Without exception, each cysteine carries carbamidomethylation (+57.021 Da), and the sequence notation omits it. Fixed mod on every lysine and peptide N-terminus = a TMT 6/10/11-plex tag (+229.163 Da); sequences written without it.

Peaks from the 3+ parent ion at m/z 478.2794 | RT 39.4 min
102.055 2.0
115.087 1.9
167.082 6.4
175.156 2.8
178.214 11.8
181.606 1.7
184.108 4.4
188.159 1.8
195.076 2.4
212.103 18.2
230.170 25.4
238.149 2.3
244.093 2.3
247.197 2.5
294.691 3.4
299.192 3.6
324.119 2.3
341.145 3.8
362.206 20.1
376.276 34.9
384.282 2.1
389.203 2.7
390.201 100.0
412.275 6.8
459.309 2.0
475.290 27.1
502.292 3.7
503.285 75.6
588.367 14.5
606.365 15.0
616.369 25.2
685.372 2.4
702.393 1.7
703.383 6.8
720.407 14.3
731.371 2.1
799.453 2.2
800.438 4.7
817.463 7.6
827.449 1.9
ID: CIIPNETK
Confidence: possible
Alternative assignments: CLIPNETK [possible]
The I/L forms fit the peaks equally well.
Neutral mass: 1431.816 Da
Annotated peaks for the first candidate:
ion	m/z
b1	390.201
b2	503.285
y1	376.276
a2	475.290
cleaved tag	230.170
b3	616.369
a1	362.206
internal PN	212.103
y3	606.365
y4	720.407
y5	817.463
y4-NH3	703.383
y5-NH3	800.438
internal PN-CO	184.108
internal PNE	341.145
internal NE	244.093
y5-H2O	799.453
y2-H2O	459.309
E immonium	102.055
y4-H2O	702.393

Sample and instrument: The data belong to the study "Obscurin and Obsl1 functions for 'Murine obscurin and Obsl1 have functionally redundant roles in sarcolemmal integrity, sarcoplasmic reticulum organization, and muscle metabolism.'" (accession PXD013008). Organism of origin: Mus musculus. The study asks what unique and redundant roles obscurin and its homolog Obsl1 play in skeletal muscle, using obscurin knockout, muscle-specific Obsl1 knockout and double knockout mice. Tibialis anterior and soleus muscle proteomes were compared between control and knockout genotypes using isobaric labelling with all genotypes multiplexed in one set per muscle. The sample: run type: fraction series; material: tibialis anterior muscle. Cleaved with trypsin. Fragmentation: HCD; instrument: LTQ Orbitrap Elite.